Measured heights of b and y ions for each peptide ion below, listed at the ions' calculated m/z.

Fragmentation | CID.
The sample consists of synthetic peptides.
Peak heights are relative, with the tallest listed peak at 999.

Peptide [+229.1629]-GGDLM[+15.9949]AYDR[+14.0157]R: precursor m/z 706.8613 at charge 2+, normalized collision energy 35
(287.1917,10) [b1]
(344.2131,20) [b2]
(345.2357,579) [y2]
(459.2401,999) [b3]
(460.2627,140) [y3]
(477.7449,50) [y7^2+]
(572.3242,50) [b4]
(619.8055,310) [b9^2+]
(623.3260,10) [y4]
(694.3631,10) [y5]
(719.3596,20) [b5]
(790.3967,20) [b6]
(953.4600,30) [b7]
(954.4825,380) [y7]
(1068.4869,929) [b8]
(1069.5095,310) [y8]
(1238.6036,210) [b9]

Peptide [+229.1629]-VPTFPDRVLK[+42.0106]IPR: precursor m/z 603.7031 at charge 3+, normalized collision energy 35
(272.1717,30) [y2]
(329.2386,150) [b1]
(385.2558,20) [y3]
(462.3111,460) [y7^2+]
(521.7978,70) [b7^2+]
(527.3391,40) [b3]
(555.3613,50) [y4]
(568.3510,20) [y9^2+]
(571.3320,10) [b8^2+]
(627.8740,10) [b9^2+]
(641.8851,20) [y10^2+]
(668.4454,80) [y5]
(674.4075,90) [b4]
(692.4090,10) [y11^2+]
(712.9268,200) [b10^2+]
(740.9354,999) [y12^2+]
(767.5138,100) [y6]
(769.4688,170) [b11^2+]
(817.9952,30) [b12^2+]
(886.4872,100) [b6]

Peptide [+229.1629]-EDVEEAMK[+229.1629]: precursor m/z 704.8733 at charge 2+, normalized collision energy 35
(359.2128,160) [b1]
(376.2757,240) [y1]
(474.2397,999) [b2]
(507.3162,200) [y2]
(573.3082,220) [b3]
(578.3533,380) [y3]
(707.3959,120) [y4]
(831.3934,360) [b5]
(836.4385,290) [y5]
(902.4305,240) [b6]
(935.5070,619) [y6]
(1033.4709,180) [b7]
(1050.5339,210) [y7]

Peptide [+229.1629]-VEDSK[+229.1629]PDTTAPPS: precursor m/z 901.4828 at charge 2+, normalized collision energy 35
(300.1554,200) [y3]
(329.2386,20) [b1]
(458.2812,30) [b2]
(571.8163,30) [y9^2+]
(573.2878,270) [y6]
(615.3324,679) [y10^2+]
(660.3402,20) [b4]
(665.8664,40) [b8^2+]
(672.8459,30) [y11^2+]
(716.3902,260) [b9^2+]
(751.9088,999) [b10^2+]
(785.3676,30) [y8]
(800.4351,270) [b11^2+]
(848.9615,30) [b12^2+]
(1017.5981,100) [b5]
(1142.6255,20) [y9]
(1229.6575,190) [y10]
(1344.6844,20) [y11]
(1431.7732,20) [b9]
(1502.8103,280) [b10]

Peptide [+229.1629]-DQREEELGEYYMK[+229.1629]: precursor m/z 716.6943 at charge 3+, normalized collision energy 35
(315.1821,40) [b3^2+]
(345.1971,529) [b1]
(376.2757,260) [y1]
(379.7034,60) [b4^2+]
(444.2246,140) [b5^2+]
(473.2557,30) [b2]
(507.3162,460) [y2]
(508.7459,370) [b6^2+]
(565.2880,160) [b7^2+]
(566.7991,30) [y7^2+]
(593.7987,170) [b8^2+]
(629.3568,40) [b3]
(631.3204,20) [y8^2+]
(658.3200,529) [b9^2+]
(670.3796,450) [y3]
(695.8417,170) [y9^2+]
(739.8517,250) [b10^2+]
(758.3994,30) [b4]
(821.3834,360) [b11^2+]
(833.4429,390) [y4]
(838.4136,40) [y11^2+]
(887.4420,180) [b5]
(902.4429,999) [y12^2+]
(962.4855,70) [y5]
(1016.4846,40) [b6]
(1019.5070,170) [y6]
(1129.5687,30) [b7]
(1132.5909,130) [y7]
(1186.5901,20) [b8]
(1261.6335,50) [y8]
(1315.6327,80) [b9]
(1390.6761,20) [y9]
(1478.6960,20) [b10]
(1519.7188,10) [y10]
(1641.7594,10) [b11]

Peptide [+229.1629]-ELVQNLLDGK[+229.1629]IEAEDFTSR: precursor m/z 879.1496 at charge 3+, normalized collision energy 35
(359.2128,100) [b1]
(472.2969,150) [b2]
(510.2671,420) [y4]
(571.3653,140) [b3]
(625.2940,120) [y5]
(699.4238,140) [b4]
(712.8828,10) [y10^2+]
(741.3935,999) [y11^2+]
(754.3366,20) [y6]
(784.9742,200) [b10^2+]
(798.9070,50) [y12^2+]
(813.4668,100) [b5]
(825.3737,140) [y7]
(841.5163,140) [b11^2+]
(855.4490,40) [y13^2+]
(906.0376,210) [b12^2+]
(911.9910,30) [y14^2+]
(926.5508,110) [b6]
(941.5562,70) [b13^2+]
(954.4163,70) [y8]
(969.0125,400) [y15^2+]
(1006.0775,170) [b14^2+]
(1033.0417,80) [y16^2+]
(1039.6349,70) [b7]
(1063.5909,360) [b15^2+]
(1067.5004,60) [y9]
(1082.5760,689) [y17^2+]
(1137.1251,30) [b16^2+]
(1139.1180,90) [y18^2+]
(1154.6619,599) [b8]
(1187.6489,30) [b17^2+]
(1211.6833,20) [b9]
(1231.1649,80) [b18^2+]
(1481.7798,50) [y11]
(1596.8066,30) [y12]

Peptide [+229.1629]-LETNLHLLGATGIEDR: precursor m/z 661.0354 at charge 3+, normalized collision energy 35
(290.1459,40) [y2]
(419.1885,10) [y3]
(469.2689,999) [b6^2+]
(472.2969,20) [b2]
(525.8109,450) [b7^2+]
(532.2725,20) [y4]
(573.3445,20) [b3]
(582.3529,200) [b8^2+]
(589.2940,120) [y5]
(591.3173,70) [y11^2+]
(610.8636,130) [b9^2+]
(646.3822,100) [b10^2+]
(687.3875,140) [b4]
(690.3417,120) [y6]
(696.9061,60) [b11^2+]
(725.4168,30) [b12^2+]
(755.4046,30) [y14^2+]
(761.3788,100) [y7]
(781.9588,20) [b13^2+]
(800.4716,470) [b5]
(818.4003,559) [y8]
(819.9259,40) [y15^2+]
(846.4801,90) [b14^2+]
(903.9936,110) [b15^2+]
(931.4843,440) [y9]
(937.5305,30) [b6]
(1044.5684,160) [y10]
(1163.6986,10) [b8]
(1181.6273,10) [y11]

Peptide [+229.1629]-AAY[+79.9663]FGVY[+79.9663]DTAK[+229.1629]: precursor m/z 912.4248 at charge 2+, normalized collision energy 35
(301.2073,160) [b1]
(372.2444,200) [b2]
(376.2757,659) [y1]
(447.3128,280) [y2]
(503.2464,10) [y6^2+]
(531.7571,30) [y7^2+]
(548.3605,869) [y3]
(605.2913,40) [y8^2+]
(615.2741,410) [b3]
(663.3875,180) [y4]
(726.8062,30) [y9^2+]
(762.3425,529) [b4]
(819.3640,220) [b5]
(906.4171,20) [y5]
(918.4324,130) [b6]
(1005.4855,140) [y6]
(1062.5070,529) [y7]
(1161.4620,190) [b7]
(1209.5754,480) [y8]
(1276.4890,999) [b8]
(1377.5366,100) [b9]
(1448.5737,120) [b10]
(1452.6051,110) [y9]
(1523.6422,180) [y10]

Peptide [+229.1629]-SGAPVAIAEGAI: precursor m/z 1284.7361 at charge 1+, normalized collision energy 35
(374.2237,50) [b2]
(445.2608,330) [b3]
(542.3136,80) [b4]
(641.3820,519) [b5]
(712.4191,869) [b6]
(825.5032,939) [b7]
(840.4825,60) [y9]
(896.5403,599) [b8]
(1025.5829,939) [b9]
(1082.6044,559) [b10]
(1153.6415,999) [b11]

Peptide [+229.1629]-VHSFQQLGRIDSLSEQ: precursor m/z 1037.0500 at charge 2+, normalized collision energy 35
(329.2386,80) [b1]
(466.2975,110) [b2]
(553.3296,60) [b3]
(563.2672,30) [y5]
(641.8645,130) [b9^2+]
(678.2941,10) [y6]
(698.4066,50) [b10^2+]
(700.3979,50) [b4]
(755.9200,889) [b11^2+]
(791.3781,80) [y7]
(799.4360,170) [b12^2+]
(828.4565,100) [b5]
(855.9781,300) [b13^2+]
(872.9343,90) [y15^2+]
(899.4941,170) [b14^2+]
(947.4792,40) [y8]
(956.5151,180) [b6]
(964.0154,999) [b15^2+]
(1004.5007,190) [y9]
(1069.5992,90) [b7]
(1117.5848,100) [y10]
(1126.6206,40) [b8]
(1245.6433,50) [y11]
(1282.7218,50) [b9]
(1373.7019,50) [y12]
(1395.8058,30) [b10]
(1510.8328,90) [b11]
(1520.7704,80) [y13]
(1607.8024,150) [y14]
(1710.9489,10) [b13]
(1744.8613,200) [y15]

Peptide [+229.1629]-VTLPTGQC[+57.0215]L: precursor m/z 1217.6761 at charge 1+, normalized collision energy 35
(430.2863,290) [b2]
(477.2126,10) [y4]
(543.3704,739) [b3]
(578.2603,20) [y5]
(640.4232,50) [b4]
(675.3130,999) [y6]
(741.4708,190) [b5]
(788.3971,190) [y7]
(798.4922,130) [b6]
(889.4448,70) [y8]
(926.5508,519) [b7]
(1086.5815,360) [b8]